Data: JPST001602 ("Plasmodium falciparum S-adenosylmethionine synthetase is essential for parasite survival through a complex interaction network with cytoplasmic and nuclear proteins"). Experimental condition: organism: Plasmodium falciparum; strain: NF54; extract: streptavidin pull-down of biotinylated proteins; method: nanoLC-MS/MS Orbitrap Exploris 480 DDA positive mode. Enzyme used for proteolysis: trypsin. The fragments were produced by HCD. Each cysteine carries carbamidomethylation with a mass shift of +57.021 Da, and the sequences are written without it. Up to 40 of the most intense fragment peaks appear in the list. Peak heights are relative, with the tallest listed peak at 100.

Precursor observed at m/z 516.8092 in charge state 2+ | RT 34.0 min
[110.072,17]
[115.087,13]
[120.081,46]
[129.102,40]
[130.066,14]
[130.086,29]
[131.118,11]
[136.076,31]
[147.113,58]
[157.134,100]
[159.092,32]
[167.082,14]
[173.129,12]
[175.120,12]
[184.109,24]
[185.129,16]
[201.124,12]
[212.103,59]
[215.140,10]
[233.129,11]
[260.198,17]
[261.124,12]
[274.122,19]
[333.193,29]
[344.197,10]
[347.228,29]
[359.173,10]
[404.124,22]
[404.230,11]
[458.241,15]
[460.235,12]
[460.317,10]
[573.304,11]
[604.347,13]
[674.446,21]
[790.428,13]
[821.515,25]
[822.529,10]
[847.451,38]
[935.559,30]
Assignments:
m/z 147.113: y1 +K
m/z 260.198: y2 +I
m/z 347.228: y3 +S
m/z 460.317: y4 +I
m/z 674.446: y6 +TL
m/z 821.515: y7 +F
m/z 935.559: y8 +N
m/z 212.103: b2 +PN
m/z 359.173: b3 +F
m/z 573.304: b5 +TL
m/z 129.102: y1-H2O
m/z 130.086: y1-NH3
m/z 184.109: a2
m/z 173.129: internal IS-CO
m/z 201.124: internal IS
m/z 215.140: internal TL
m/z 120.081: Imm-F
Suggested sequence: PNFTLISIK
Match probability: 99%
Mods: none; Formula: C49H81N11O13; Precursor mass error: +2.2 ppm; Intensity explained: 48%; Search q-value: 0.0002; Neutral mass: 1031.604 Da; Cleavage: one end was not made by the enzyme; Stretches of unproven order: T4-L5